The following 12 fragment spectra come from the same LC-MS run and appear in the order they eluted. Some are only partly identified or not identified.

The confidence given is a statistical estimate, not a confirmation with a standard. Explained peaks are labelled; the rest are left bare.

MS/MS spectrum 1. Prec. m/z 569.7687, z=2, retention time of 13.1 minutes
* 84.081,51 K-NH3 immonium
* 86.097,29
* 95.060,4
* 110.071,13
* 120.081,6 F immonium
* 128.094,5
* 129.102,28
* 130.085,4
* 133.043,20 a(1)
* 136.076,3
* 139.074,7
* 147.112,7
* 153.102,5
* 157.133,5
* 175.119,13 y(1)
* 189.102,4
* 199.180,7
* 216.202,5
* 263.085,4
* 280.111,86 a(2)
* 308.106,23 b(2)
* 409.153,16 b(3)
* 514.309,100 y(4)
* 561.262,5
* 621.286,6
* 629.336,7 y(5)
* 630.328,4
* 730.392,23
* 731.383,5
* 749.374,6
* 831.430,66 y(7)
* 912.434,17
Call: C[Carbamidomethyl]FTTDPNKR
Probability correct: 0.99

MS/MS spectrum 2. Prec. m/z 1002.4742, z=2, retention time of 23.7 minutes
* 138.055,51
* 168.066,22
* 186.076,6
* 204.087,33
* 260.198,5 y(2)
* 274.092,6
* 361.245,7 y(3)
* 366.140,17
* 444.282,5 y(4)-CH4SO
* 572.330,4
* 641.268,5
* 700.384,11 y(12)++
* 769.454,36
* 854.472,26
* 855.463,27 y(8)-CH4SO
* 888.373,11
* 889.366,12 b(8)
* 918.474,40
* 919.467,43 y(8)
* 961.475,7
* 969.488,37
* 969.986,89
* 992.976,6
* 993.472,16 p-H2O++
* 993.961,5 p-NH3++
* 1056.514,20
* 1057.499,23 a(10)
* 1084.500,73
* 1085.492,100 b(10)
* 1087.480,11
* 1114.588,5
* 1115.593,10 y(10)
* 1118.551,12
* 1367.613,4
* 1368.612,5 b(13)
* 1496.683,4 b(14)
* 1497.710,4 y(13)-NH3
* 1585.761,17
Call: SGQ[Deamidated]SEDRQPVPGQ[Deamidated]QM[Oxidation]TLK
Probability correct: 0.50
Could also be: SGQSEDRQ[Deamidated]PVPGQ[Deamidated]QM[Oxidation]TLK, 0.20; SGQ[Deamidated]SEDRQPVPGQQ[Deamidated]M[Oxidation]TLK, 0.05
The fragments leave the site open.

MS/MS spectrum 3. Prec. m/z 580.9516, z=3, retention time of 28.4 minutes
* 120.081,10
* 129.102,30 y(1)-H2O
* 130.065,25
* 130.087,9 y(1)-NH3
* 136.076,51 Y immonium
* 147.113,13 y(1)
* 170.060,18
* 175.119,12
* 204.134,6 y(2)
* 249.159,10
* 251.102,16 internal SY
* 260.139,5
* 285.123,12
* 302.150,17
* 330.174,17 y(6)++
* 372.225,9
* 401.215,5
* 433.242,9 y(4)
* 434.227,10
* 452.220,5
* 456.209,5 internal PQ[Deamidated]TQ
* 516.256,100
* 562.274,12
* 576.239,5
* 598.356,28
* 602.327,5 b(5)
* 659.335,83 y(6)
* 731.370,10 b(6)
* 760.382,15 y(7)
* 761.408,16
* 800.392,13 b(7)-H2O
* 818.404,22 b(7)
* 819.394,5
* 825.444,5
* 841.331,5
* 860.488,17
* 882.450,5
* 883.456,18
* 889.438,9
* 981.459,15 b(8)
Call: KPYNVESYTPQ[Deamidated]TQGK
Probability correct: 0.60
Could also be: KPYNVESYTPQTQ[Deamidated]GK, 0.40
The fragments leave the site open.

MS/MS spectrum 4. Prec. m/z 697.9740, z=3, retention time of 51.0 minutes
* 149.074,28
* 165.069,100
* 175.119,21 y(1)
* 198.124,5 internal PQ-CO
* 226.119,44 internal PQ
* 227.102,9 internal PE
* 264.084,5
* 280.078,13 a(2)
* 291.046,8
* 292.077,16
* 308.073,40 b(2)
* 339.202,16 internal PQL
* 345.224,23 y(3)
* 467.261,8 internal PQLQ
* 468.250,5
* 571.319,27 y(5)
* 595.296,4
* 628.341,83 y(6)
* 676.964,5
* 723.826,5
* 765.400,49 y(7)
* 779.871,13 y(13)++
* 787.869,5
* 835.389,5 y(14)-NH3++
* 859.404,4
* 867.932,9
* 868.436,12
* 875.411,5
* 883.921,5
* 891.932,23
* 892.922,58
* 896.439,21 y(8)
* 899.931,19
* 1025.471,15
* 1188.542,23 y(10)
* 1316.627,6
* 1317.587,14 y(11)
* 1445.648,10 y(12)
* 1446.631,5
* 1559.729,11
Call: M[Oxidation]C[Carbamidomethyl]PQLQQ[Deamidated]YEMHGPEGLR selected as M+1
Probability correct: 0.45
Could also be: M[Oxidation]C[Carbamidomethyl]PQ[Deamidated]LQQ[Deamidated]YEMHGPEGLR, 0.30; M[Oxidation]C[Carbamidomethyl]PQLQ[Deamidated]Q[Deamidated]YEMHGPEGLR, 0.10

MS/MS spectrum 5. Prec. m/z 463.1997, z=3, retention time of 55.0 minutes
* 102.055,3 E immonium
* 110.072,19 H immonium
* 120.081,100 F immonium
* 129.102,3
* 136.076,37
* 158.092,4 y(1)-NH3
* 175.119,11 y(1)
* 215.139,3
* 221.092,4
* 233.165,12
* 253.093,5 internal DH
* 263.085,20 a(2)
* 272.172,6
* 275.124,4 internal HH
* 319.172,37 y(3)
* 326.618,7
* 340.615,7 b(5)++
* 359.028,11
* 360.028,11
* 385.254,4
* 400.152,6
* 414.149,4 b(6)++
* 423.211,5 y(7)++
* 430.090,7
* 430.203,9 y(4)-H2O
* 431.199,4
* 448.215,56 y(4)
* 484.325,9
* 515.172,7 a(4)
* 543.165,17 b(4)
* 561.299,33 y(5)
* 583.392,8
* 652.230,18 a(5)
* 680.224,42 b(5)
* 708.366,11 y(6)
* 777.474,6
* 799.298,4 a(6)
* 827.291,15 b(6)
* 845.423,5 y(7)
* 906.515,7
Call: C[Pyro-carbamidomethyl]FDHHFLEGSR
Probability correct: 0.70

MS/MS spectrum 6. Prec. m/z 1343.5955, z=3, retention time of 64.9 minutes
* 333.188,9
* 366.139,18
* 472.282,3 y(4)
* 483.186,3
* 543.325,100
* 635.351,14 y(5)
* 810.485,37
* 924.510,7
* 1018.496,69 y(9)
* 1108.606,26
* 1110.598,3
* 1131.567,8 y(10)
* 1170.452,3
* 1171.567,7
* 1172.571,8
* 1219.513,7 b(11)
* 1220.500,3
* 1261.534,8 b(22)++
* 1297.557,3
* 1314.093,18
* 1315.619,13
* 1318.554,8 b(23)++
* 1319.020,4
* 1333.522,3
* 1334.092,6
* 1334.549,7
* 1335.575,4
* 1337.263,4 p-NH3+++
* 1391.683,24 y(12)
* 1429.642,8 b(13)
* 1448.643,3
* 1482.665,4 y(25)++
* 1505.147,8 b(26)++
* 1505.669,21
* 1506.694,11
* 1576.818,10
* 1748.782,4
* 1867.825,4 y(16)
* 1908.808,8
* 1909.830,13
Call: GDAVC[Carbamidomethyl]TESGWRPLPSC[Carbamidomethyl]EEKSC[Carbamidomethyl]DNPYIPNGDYSPLR selected as M+2
Probability correct: 0.90

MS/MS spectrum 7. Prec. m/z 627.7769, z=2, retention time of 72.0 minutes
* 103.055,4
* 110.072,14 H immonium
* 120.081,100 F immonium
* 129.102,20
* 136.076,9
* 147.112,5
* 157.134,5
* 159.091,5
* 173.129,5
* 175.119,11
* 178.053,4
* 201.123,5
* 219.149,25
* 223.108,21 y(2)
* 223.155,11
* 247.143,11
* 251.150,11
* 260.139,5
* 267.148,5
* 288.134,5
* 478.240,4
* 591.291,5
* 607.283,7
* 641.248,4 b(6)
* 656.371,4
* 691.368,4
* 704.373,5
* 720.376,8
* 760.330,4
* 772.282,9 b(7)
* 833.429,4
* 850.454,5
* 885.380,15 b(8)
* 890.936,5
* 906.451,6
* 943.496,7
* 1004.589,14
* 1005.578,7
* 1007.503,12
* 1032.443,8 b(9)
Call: TEHGSEMLFFG
Probability correct: 0.70

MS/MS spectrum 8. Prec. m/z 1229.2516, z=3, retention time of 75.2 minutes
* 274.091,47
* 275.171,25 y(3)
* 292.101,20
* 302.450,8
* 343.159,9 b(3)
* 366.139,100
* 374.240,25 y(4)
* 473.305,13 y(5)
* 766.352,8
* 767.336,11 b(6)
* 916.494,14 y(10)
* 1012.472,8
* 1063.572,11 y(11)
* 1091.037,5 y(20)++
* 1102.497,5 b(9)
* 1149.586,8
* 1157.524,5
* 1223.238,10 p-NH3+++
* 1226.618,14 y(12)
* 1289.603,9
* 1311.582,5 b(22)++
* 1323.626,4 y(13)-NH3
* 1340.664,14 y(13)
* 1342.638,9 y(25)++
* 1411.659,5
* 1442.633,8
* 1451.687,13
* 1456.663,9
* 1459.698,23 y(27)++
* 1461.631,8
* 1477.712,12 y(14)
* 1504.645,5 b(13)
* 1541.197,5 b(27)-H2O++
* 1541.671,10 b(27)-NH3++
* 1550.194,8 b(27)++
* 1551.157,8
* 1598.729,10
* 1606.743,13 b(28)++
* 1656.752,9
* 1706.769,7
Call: N[Deamidated]VQFNYPHTSVTDVTQNNFHNYFGGSEIVVAGK selected as M+1
Probability correct: 0.85
Could also be: NVQFN[Deamidated]YPHTSVTDVTQNNFHNYFGGSEIVVAGK selected as M+1, 0.05

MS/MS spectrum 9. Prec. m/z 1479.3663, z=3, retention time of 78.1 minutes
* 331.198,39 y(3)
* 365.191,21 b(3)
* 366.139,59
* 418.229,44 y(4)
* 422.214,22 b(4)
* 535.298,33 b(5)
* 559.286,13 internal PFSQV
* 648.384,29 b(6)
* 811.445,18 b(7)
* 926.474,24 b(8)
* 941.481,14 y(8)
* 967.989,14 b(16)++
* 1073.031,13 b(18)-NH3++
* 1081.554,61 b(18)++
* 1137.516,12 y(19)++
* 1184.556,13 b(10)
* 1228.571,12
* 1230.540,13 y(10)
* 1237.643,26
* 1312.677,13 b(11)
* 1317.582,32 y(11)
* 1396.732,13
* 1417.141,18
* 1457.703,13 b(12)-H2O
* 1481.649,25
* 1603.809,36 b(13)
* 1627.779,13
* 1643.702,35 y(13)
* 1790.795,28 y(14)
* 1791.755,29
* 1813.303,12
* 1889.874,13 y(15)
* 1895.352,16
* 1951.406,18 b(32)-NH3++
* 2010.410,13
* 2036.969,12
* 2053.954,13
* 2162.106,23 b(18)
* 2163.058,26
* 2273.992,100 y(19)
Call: INHGILYDEEKYKPFSQVPTGEVFYYSC[Carbamidomethyl]EYNFVSPSK selected as M+1
Probability correct: 0.75
Could also be: INHGILYDEEKYKPFSQ[Deamidated]VPTGEVFYYSC[Carbamidomethyl]EYNFVSPSK, 0.10
The 1 Da shift has two readings: isotope or deamidation.

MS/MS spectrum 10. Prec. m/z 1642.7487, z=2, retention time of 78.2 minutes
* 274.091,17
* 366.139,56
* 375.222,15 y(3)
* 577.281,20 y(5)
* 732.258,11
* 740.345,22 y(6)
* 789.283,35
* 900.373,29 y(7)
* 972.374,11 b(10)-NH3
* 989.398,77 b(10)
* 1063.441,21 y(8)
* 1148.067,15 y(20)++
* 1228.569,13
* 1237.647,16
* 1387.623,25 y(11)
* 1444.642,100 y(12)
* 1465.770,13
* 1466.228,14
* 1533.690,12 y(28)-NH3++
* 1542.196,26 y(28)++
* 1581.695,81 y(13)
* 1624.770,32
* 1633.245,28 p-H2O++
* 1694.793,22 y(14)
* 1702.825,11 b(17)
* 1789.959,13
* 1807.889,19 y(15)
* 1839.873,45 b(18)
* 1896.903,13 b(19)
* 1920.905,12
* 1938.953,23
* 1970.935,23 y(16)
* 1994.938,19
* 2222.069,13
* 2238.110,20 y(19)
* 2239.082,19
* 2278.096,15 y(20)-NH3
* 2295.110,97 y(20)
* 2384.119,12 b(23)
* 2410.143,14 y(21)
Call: SLGPNSC[Carbamidomethyl]SAN[Deamidated]GPGLYLIHGPNLYC[Carbamidomethyl]YSDVEK selected as M+1
Probability correct: 0.90

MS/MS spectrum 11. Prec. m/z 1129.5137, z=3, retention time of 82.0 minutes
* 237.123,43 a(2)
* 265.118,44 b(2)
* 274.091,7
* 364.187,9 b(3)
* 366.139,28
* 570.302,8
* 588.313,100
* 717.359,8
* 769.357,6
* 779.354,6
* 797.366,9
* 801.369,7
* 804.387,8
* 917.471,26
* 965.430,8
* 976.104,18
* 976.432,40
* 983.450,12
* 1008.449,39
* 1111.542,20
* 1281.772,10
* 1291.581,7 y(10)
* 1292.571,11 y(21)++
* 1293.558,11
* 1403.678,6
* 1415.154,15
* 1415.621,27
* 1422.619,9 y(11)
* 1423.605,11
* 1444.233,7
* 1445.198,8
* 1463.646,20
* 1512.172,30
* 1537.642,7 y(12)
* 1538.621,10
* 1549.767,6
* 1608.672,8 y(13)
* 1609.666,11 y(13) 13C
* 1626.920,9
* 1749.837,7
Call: TYVPPPFSQDLFTFHADMC[Carbamidomethyl]QSQNEELQR selected as M+1
Probability correct: 0.25
Could also be: TYVPPPFSQ[Deamidated]DLFTFHADMC[Carbamidomethyl]QSQNEELQR, 0.20; TYVPPPFSQDLFTFHADMC[Carbamidomethyl]Q[Deamidated]SQNEELQR, 0.10; TYVPPPFSQDLFTFHADMC[Carbamidomethyl]QSQNEELQ[Deamidated]R, 0.10

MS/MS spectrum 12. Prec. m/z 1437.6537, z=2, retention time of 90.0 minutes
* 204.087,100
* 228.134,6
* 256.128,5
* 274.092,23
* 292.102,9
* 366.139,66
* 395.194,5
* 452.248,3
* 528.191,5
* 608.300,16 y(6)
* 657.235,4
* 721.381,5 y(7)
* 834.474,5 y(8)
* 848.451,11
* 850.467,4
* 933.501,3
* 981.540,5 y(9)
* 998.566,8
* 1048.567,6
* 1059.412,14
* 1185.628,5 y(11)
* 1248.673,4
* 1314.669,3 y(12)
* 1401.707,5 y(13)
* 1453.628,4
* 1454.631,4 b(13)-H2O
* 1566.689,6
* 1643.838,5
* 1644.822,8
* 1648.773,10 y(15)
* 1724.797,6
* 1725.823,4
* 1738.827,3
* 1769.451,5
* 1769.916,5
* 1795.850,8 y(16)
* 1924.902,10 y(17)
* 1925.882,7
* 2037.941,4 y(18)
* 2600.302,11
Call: TDLSFGSQIEFSC[Carbamidomethyl]SEGFFLIGSTTSR selected as M+1
Probability correct: 0.65
Could also be: TDLSFGSQ[Deamidated]IEFSC[Carbamidomethyl]SEGFFLIGSTTSR, 0.20
The 1 Da shift has two readings: isotope or deamidation.

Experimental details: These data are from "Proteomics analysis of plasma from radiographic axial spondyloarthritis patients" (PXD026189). The sample was taken from Homo sapiens. The enzyme used for digestion was trypsin. Measured on Q Exactive HF.